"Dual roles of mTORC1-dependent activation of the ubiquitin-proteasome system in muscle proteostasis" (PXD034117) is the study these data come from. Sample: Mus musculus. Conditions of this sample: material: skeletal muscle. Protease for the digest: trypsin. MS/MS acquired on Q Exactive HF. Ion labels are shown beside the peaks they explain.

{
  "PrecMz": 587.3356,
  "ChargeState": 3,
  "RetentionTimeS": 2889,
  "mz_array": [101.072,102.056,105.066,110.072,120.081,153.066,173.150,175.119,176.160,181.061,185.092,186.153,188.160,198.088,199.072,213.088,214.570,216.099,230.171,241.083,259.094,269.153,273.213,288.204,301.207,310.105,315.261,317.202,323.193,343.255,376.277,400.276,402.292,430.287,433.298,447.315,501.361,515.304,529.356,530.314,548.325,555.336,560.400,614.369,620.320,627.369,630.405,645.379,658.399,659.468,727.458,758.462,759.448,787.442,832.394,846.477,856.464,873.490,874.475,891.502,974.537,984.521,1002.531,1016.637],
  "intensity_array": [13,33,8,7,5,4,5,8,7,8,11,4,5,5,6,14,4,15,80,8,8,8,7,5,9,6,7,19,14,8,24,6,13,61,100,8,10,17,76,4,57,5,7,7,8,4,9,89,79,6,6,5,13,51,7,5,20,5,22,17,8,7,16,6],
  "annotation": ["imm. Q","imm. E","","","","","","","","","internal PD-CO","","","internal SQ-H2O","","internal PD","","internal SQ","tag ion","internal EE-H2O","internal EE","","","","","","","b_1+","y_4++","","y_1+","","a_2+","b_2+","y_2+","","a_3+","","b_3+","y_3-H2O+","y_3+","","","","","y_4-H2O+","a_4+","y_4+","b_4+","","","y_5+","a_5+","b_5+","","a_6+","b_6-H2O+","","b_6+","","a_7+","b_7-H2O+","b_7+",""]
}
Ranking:
* [+229.1629]-SLVEESQLPDGK[+229.1629] (secure, 99%)
Modifications: a TMT 6/10/11-plex tag on the N-terminus and a TMT 6/10/11-plex tag on K12 | Elemental formula: C71[13C]8H132N16[15N]2O26 | Mass error: +4.6 ppm | Bond coverage: 11 of 11 | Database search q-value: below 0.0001 | Protein match: Titin (Ttn, A2ASS6) | Residues: 1805-1816 | Species: Mus musculus | Precursor neutral mass: 1758.985 Da